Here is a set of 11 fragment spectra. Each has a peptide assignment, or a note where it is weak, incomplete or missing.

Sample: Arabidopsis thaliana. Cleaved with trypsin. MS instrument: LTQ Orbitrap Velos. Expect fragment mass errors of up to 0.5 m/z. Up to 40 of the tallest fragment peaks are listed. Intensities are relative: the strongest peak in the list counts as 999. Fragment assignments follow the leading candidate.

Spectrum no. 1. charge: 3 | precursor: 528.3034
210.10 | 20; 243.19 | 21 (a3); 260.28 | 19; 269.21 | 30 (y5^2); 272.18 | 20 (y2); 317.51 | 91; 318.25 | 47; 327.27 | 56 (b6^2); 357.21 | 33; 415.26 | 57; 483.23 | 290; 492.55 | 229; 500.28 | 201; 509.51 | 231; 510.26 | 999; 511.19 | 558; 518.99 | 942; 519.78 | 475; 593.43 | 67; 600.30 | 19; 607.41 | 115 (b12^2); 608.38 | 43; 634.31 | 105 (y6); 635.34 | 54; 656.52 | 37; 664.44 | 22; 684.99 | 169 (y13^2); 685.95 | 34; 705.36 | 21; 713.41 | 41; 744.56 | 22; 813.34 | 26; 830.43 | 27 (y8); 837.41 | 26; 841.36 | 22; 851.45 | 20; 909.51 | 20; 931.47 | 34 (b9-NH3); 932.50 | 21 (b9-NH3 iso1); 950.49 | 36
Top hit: GRGPERVPVPPAPPR isolated at M+1 (80%)

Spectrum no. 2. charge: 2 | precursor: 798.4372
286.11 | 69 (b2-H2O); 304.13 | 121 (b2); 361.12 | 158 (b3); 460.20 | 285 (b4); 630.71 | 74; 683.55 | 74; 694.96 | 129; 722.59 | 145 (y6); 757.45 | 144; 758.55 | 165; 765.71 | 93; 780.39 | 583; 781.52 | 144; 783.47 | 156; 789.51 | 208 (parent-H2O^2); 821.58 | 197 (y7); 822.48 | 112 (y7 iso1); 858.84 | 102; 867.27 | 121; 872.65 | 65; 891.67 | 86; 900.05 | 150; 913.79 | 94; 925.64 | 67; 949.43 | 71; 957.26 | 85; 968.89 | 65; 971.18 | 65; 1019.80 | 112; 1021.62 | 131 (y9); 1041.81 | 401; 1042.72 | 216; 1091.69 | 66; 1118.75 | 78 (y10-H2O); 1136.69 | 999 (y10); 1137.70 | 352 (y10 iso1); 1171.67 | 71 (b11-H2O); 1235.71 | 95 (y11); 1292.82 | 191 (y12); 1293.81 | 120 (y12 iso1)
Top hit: (+42.01)-NFGVDTVVTTLIFK (35%)

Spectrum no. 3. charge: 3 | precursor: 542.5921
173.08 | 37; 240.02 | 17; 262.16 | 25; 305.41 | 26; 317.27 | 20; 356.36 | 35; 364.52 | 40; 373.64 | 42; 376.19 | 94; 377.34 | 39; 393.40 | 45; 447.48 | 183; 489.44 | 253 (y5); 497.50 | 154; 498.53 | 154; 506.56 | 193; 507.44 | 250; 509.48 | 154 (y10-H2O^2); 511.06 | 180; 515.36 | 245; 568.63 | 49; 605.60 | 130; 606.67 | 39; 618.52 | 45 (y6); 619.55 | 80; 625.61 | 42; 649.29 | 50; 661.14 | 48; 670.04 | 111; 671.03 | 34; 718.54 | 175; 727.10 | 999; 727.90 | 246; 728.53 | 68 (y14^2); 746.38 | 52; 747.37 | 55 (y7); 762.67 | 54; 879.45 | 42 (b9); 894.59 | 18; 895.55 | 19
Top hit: GISFDASNSEEVSVGK (65%)

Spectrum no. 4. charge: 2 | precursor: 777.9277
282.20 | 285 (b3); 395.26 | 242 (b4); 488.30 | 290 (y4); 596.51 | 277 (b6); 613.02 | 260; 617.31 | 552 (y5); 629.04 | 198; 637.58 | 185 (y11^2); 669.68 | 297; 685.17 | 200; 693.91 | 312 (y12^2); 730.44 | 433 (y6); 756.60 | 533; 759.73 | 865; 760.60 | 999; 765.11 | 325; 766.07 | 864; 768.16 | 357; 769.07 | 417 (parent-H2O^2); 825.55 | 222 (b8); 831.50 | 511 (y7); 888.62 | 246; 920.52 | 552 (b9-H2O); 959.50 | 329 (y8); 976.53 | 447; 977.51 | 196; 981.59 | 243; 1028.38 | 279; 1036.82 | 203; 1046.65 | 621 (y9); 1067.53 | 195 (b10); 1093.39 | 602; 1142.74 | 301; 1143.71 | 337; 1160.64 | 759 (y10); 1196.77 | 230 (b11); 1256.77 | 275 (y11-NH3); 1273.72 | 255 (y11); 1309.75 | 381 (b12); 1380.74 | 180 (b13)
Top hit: (+26.02)-AAIINSQTIEEIAR (90%)
PTMs: an acetaldehyde adduct on the N-terminus
Calculated mass: 1553.8413 Da
Error: -0.3 ppm

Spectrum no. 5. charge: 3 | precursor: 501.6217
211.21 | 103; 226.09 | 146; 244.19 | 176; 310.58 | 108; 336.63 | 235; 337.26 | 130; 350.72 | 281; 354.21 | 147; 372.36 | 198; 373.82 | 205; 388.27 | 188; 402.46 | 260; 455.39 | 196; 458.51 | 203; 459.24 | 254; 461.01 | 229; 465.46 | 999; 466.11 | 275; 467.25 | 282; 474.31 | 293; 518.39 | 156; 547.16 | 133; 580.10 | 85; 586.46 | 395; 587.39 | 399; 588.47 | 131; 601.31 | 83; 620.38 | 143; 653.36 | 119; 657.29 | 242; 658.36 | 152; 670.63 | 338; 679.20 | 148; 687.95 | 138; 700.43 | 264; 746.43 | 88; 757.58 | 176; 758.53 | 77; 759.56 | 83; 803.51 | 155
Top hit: no confident match

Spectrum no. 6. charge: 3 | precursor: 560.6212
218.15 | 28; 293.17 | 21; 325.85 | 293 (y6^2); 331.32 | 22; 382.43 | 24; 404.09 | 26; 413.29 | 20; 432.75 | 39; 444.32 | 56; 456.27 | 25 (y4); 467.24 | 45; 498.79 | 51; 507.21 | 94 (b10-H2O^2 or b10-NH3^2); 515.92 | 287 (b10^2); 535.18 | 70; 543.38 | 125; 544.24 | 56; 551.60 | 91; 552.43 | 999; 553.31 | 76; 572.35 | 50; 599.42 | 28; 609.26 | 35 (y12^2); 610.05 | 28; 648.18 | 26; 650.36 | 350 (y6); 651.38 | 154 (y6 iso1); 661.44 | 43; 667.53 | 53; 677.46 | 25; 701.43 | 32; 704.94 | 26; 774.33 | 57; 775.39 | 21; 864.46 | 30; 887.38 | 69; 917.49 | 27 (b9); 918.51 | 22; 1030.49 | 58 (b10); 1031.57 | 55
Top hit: GNQYTPAGQLPPPPSR (90%)
PTMs: none
Elemental formula: C74H114N22O23
Calculated mass: 1678.8427 Da
Error: -0.6 ppm

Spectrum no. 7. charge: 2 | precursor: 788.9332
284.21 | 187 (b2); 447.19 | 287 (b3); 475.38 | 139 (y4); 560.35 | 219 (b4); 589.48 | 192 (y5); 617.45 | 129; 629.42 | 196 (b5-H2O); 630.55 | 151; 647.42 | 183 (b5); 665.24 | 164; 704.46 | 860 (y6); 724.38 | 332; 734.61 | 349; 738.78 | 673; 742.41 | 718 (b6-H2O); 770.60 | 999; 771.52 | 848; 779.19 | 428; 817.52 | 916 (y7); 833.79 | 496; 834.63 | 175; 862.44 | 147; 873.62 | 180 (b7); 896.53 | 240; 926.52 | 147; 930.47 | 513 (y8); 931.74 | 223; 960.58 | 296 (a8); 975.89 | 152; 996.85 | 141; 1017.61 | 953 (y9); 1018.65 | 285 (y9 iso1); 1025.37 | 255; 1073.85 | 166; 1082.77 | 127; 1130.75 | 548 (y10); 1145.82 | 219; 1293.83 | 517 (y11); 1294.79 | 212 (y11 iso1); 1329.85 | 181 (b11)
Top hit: (+42.01)-LQYLSLLDNNITK (70%)

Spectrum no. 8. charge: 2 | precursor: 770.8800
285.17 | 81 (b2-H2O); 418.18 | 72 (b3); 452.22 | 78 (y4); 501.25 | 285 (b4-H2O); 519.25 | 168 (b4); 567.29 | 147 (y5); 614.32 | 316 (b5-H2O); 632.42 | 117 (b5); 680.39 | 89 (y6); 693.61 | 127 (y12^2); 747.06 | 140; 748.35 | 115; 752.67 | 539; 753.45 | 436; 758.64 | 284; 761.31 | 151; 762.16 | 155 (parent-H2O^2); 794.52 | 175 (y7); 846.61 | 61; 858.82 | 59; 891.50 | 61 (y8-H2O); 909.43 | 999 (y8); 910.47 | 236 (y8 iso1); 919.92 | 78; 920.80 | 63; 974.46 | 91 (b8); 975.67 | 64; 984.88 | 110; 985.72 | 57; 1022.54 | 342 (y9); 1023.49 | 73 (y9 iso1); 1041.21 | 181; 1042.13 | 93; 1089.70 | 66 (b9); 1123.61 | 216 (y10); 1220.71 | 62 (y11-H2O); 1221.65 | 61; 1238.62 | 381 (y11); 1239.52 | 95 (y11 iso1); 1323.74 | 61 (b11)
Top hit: (+42.01)-LFDTIDNLDYAAK (85%)
PTMs: acetylation on the N-terminus
Elemental formula: C70H105N15O24
Calculated mass: 1539.7457 Da
Error: -0.2 ppm

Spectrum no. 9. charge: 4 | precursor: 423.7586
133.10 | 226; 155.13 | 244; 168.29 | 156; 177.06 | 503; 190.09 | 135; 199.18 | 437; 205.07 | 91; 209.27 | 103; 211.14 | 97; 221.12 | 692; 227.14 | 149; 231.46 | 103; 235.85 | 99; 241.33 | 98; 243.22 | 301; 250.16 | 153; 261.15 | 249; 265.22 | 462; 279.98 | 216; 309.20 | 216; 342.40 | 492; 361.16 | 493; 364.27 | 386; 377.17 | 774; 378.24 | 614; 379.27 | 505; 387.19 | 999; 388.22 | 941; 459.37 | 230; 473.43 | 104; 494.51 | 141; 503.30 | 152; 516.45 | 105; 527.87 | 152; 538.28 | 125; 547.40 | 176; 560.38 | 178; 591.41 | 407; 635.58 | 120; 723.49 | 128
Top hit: no reliable match

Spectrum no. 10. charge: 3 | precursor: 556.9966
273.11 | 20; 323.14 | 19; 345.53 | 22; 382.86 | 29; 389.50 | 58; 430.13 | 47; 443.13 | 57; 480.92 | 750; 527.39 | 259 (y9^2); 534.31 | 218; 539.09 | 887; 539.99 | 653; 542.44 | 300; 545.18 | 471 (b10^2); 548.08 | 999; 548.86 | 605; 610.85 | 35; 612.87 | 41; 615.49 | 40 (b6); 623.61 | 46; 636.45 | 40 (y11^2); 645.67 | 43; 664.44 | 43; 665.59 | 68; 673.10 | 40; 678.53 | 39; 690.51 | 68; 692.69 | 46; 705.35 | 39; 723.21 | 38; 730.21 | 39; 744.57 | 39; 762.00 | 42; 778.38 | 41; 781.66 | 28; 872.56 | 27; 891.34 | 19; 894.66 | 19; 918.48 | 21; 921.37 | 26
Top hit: LGLLM(+15.99)AFNLVFTKGK isolated at M+1 (30%)

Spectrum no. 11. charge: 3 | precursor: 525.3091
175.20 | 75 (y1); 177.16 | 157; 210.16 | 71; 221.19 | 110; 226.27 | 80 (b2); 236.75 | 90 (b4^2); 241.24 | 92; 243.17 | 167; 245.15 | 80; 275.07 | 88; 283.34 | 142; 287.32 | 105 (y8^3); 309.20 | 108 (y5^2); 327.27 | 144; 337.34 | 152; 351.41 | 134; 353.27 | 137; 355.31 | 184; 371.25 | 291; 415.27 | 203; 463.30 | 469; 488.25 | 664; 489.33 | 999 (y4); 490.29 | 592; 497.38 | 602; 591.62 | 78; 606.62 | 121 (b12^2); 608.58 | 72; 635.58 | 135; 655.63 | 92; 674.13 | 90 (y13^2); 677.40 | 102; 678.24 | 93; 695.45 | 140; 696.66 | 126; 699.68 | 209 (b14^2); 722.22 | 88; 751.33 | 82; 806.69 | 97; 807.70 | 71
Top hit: KPVM(+15.99)AAVKGGKQSVR isolated at M+2 (95%)
PTMs: oxidation on M4
Elemental formula: C67H122N22O19S
Calculated mass: 1570.8977 Da